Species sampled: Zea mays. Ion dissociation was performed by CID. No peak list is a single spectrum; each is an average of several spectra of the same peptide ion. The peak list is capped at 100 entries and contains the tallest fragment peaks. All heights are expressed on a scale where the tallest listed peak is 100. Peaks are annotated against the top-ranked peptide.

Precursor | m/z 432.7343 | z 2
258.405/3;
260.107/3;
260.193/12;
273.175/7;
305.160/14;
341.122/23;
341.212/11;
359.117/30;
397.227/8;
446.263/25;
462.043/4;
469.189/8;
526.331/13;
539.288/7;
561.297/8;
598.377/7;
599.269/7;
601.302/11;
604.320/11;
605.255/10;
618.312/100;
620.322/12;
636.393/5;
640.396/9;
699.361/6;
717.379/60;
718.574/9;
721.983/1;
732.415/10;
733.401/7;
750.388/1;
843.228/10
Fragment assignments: 260.193: y2; 446.263: y3; 561.297: y4; 618.312: y5; 717.379: y6; 605.255: b5; 601.302: y5-NH3; 699.361: y6-H2O
ID: FVGDWLK (0.99)
Modified residues: none; Calculated monoisotopic mass: 863.4541 Da; Intensity explained: 51%; Bonds covered: 5 of 6; Order taken from the database: L6-K7